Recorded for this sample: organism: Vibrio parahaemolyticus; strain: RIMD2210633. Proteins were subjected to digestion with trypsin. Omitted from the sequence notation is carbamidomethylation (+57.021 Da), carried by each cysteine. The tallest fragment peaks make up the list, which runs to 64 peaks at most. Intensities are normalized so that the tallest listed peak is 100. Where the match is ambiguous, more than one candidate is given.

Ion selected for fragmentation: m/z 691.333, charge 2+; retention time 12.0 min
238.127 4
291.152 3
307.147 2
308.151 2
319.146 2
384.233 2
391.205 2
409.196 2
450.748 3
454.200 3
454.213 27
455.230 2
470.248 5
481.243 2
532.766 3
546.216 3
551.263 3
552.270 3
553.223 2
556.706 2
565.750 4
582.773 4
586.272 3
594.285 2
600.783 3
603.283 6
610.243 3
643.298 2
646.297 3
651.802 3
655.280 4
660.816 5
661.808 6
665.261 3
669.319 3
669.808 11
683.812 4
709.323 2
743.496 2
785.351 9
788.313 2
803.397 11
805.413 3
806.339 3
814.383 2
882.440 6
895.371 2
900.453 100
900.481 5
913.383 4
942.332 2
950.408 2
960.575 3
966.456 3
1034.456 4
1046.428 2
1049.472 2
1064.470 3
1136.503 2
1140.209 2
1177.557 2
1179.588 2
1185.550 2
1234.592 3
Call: FGGGYPLSNDAGAR, 99%
Mods: none
Formula: C60H88N18O20
Bond coverage: 7 of 13
Measured neutral mass: 1380.651 Da
Residues the ladder does not order: L7-S8, N9-G12, A13-R14
Ions assigned:
319.146	b4
552.270	y11-NH3++
603.283	y6
803.397	y8
882.440	y9-H2O
900.453	y9
1136.503	b12
1177.557	y12
1234.592	y13